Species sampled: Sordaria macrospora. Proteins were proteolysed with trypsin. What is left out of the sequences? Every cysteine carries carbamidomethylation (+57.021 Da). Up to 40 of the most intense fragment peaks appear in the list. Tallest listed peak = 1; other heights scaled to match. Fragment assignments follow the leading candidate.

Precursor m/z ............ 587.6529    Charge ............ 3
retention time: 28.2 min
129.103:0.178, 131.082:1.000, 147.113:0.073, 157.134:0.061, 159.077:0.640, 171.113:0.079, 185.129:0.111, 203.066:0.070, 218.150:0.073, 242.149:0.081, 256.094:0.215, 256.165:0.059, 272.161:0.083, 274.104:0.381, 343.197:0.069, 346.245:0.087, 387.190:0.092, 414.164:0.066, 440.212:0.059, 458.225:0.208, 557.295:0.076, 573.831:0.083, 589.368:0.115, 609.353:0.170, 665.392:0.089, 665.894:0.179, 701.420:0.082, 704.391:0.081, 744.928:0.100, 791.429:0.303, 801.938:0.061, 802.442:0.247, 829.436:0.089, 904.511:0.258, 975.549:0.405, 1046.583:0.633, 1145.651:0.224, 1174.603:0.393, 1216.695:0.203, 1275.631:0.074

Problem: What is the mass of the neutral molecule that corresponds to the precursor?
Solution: The value is 1759.937 Da, the product of (m/z − 1.00728) and 3.

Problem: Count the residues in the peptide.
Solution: Length: 18 residues.

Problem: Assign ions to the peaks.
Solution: 147.113 is y1 +K; 218.150 is y2 +A; 346.245 is y3 +K; 589.368 is y5 +KD; 704.391 is y6 +D; 791.429 is y7 +S; 904.511 is y8 +I; 975.549 is y9 +A; 1046.583 is y10 +A; 1145.651 is y11 +V; 1216.695 is y12 +A; 665.392 is y13++ +L; 801.938 is y16++ +DSA; 159.077 is b2 +SA; 274.104 is b3 +D; 129.103 is y1-H2O; 256.094 is b3-H2O; 414.164 is b5-H2O; 131.082 is a2; 157.134 is internal AL-CO; 171.113 is internal AV; 185.129 is internal AL; 203.066 is internal DS; 242.149 is internal AVA; 256.165 is internal ALA; 272.161 is internal SAL; 343.197 is internal SALA; 387.190 is internal DSAL

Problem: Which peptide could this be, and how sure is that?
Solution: SADSALAVAAISDKDKAK
Confidence: 99%